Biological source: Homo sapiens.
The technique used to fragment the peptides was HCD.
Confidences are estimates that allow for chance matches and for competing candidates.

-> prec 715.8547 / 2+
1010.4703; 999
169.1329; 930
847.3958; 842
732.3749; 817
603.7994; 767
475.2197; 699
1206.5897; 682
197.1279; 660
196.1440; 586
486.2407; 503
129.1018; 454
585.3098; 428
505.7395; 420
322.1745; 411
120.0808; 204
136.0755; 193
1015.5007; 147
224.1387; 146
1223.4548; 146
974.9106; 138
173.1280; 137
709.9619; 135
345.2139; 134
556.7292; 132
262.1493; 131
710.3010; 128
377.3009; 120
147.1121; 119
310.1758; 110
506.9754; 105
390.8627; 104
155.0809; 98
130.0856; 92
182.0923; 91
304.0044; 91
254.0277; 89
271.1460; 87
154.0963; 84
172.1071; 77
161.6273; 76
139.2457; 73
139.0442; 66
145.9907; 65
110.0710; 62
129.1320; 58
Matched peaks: H immonium 110.07; F immonium 120.08; Y immonium 136.08; a2 197.13; y2 262.15; b3 322.17; internal PVYD 475.22; y4 486.24; y8(2+) 505.74; y5 585.31; y10(2+) 603.80; y6 732.37; y7 847.40; y8 1010.47; y10 1206.59
Proposed peptide: (pyro)-QIPVYDFVSHSR 99%
Modified residues: cyclisation to pyroglutamate on the N-terminus | Calculated monoisotopic mass: 1429.6990 Da | Precursor mass error: -2.9 ppm | Matched intensity: 62% | Backbone bonds with an ion: 8 of 11 | Stretches of unproven order: Q1-I2, S9-H10, S11-R12